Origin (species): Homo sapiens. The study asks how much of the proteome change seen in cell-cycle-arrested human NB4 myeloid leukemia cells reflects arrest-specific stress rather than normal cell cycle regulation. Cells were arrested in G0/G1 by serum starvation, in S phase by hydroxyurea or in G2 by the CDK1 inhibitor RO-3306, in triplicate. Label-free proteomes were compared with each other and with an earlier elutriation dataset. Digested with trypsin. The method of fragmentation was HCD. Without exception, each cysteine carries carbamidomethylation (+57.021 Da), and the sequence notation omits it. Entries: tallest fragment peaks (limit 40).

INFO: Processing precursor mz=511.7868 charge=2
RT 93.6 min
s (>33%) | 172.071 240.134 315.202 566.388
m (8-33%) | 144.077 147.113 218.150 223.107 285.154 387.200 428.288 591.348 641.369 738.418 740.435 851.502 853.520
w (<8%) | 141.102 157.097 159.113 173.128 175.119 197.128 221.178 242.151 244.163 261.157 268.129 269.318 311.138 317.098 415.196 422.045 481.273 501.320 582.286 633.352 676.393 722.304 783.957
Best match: (+43.01)-QLFYLPAK
Probability correct: 99%
Lower-ranked matches: none found
Intensity explained: 57%
Bond coverage: 7 of 7
Species: Homo sapiens
Precursor neutral mass: 1021.559 Da
Order taken from the database: none
Assigned peaks:
144.077: a1
147.113: y1
172.071: b1
218.150: y2
261.157: internal LF
268.129: b2-NH3
285.154: b2
311.138: internal FY
315.202: y3
415.196: b3-NH3
428.288: y4
591.348: y5
738.418: y6
851.502: y7